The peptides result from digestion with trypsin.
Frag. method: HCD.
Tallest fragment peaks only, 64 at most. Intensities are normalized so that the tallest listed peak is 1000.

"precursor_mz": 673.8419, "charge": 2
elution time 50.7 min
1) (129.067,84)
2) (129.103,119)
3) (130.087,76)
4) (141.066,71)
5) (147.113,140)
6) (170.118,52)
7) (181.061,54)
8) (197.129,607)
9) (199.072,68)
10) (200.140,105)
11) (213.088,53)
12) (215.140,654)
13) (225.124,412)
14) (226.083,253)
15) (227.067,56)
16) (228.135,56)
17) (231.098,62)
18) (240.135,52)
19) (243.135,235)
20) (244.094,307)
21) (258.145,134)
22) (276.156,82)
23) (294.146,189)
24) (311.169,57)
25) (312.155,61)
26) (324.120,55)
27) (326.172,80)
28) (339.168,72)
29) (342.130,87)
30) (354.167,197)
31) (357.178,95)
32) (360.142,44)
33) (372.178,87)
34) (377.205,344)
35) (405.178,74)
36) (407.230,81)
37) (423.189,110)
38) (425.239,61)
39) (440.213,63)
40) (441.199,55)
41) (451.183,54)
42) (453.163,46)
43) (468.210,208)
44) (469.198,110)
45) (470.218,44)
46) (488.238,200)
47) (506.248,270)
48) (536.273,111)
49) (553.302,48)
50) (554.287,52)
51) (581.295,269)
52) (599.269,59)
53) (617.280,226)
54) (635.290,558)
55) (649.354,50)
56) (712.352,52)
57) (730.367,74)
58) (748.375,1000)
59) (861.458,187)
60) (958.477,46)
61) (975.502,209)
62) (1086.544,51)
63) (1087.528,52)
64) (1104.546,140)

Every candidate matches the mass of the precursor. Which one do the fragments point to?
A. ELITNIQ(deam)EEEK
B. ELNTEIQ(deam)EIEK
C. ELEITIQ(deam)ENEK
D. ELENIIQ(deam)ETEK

Candidate D.

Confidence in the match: high
Annotated peaks: [(129.103, "y1-H2O"), (130.087, "y1-NH3"), (147.113, "y1"), (200.140, "internal NI-CO"), (213.088, "internal ET-H2O"), (215.140, "a2"), (225.124, "b2-H2O"), (226.083, "internal EN-H2O"), (228.135, "internal NI"), (231.098, "internal ET"), (243.135, "b2"), (244.094, "internal EN"), (258.145, "y2-H2O"), (276.156, "y2"), (339.168, "internal LEN-H2O"), (342.130, "internal Q(deam)ET-H2O"), (354.167, "b3-H2O"), (357.178, "internal LEN"), (360.142, "internal Q(deam)ET"), (372.178, "b3"), (377.205, "y3"), (468.210, "b4-H2O"), (469.198, "b4-NH3"), (488.238, "y4-H2O"), (506.248, "y4"), (581.295, "b5-H2O"), (617.280, "y5-H2O"), (635.290, "y5"), (730.367, "y6-H2O"), (748.375, "y6"), (861.458, "y7"), (958.477, "y8-NH3"), (975.502, "y8"), (1086.544, "y9-H2O"), (1087.528, "y9-NH3"), (1104.546, "y9")]